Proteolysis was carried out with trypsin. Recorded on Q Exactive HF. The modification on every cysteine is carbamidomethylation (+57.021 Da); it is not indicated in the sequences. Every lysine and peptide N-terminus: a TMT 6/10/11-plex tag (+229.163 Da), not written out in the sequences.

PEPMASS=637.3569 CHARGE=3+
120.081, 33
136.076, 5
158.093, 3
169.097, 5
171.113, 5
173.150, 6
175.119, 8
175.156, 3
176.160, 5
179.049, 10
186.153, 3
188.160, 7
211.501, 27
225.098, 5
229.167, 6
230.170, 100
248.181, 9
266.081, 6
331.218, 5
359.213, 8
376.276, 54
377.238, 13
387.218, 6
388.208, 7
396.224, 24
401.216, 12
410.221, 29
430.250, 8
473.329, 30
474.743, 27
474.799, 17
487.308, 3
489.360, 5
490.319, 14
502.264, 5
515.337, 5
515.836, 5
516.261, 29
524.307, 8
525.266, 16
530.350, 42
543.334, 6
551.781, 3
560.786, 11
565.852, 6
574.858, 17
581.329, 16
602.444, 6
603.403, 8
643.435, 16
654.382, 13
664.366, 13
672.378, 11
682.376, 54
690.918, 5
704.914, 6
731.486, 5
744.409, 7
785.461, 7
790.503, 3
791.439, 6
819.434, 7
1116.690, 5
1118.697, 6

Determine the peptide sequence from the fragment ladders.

A neutral mass of 1909.049 Da follows from the precursor at m/z 637.3569 with charge 3+.

From a start of water plus a proton (19.018), the y ions read from the C-terminal end:
y1 376.276: +357.258 = K(+229.16)
y2 473.329: +97.053 = P
y3 530.350: +57.021 = G
y4 643.435: +113.085 = L/I
y5 790.503: +147.068 = F
The last y ion falls 1119.55 short of MH+, which corresponds to an unread stretch

With a proton (1.007) as the starting point, the b ladder from the N-terminus reads:
b1 377.238: +376.231 = F with the terminal +229.16
b2 524.307: +147.069 = F
b3 581.329: +57.022 = G
b4 682.376: +101.047 = T
b5 819.434: +137.058 = H

b 819.434 plus y 790.503 differs from the neutral mass plus two protons by 301.13 = an unread stretch

Combined: FFGTH<301.13>FLGPK. These steps give only the mass of each gap. Read L as L or I.

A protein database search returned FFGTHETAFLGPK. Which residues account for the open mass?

301.13: ETA, 301.127 by calculation
Calculated mass 1909.050 Da; observed 1909.049 Da.

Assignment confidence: confident
Ion assignments:
120.081 → imm F
171.113 → int. LG
230.170 → intact tag
376.276 → y1
377.238 → b1
401.216 → b5-H2O^2+
410.221 → b5^2+
473.329 → y2
474.743 → b6^2+
516.261 → b7-H2O^2+
524.307 → b2
525.266 → b7^2+
530.350 → y3
551.781 → b8-H2O^2+
560.786 → b8^2+
581.329 → b3
643.435 → y4
654.382 → a4
664.366 → b4-H2O
682.376 → b4
790.503 → y5
791.439 → a5
819.434 → b5